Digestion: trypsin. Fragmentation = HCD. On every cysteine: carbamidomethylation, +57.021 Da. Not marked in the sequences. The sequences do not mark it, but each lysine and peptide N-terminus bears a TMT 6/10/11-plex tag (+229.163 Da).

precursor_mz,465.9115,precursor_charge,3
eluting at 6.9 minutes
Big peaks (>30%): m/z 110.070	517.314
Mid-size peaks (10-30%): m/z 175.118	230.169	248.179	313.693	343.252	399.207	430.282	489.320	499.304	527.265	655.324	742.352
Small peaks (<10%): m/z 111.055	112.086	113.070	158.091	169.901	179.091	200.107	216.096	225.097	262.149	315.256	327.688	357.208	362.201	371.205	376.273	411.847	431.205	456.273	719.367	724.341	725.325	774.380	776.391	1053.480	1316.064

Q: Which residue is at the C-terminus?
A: R, arginine.

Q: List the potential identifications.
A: ISSHSQQHSR [99%]

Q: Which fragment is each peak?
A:
mz,ion
110.070,imm(H)
517.314,b_3
742.352,y_6
430.282,b_2
655.324,y_5
175.118,y_1
527.265,y_4
499.304,b_3-18
230.169,cleaved tag
399.207,y_3
489.320,a_3
343.252,b_1
262.149,y_2
362.201,b_5-18^2
315.256,a_1
216.096,int SQ
327.688,b_4^2
371.205,b_5^2
112.086,imm(R-17)
158.091,y_1-17
1053.480,y_9
200.107,y_3^2
725.325,y_6-17
225.097,int SH
724.341,y_6-18
431.205,y_7-18^2

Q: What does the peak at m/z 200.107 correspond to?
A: The identity of the m/z 200.107 peak is y_3^2: the last 3 residues (HSR), charge 2+.

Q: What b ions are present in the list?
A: b1, b2, b3, b4 and b5.

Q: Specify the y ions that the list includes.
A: y1, y2, y3, y4, y5, y6 and y9.